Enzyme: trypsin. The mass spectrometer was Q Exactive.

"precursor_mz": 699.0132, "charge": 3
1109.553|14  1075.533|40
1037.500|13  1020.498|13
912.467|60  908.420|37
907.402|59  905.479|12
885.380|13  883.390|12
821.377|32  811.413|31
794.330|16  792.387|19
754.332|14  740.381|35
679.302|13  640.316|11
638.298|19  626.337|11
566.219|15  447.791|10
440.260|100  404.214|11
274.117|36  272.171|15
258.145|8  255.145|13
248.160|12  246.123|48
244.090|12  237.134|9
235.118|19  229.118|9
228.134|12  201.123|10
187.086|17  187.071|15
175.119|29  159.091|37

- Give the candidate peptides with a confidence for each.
  DPHDTDLLLYTANWPAPR (98%)

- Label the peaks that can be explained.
  * 159.091 = imm W
* 175.119 = y1
* 201.123 = internal DL-CO
* 229.118 = internal DL
* 235.118 = internal PH
* 255.145 = y2-NH3
* 272.171 = y2
* 440.260 = y4
* 566.219 = b5
* 626.337 = y5
* 679.302 = internal PHDTDL
* 740.381 = y6
* 794.330 = b7
* 811.413 = y7
* 912.467 = y8
* 1020.498 = b9
* 1075.533 = y9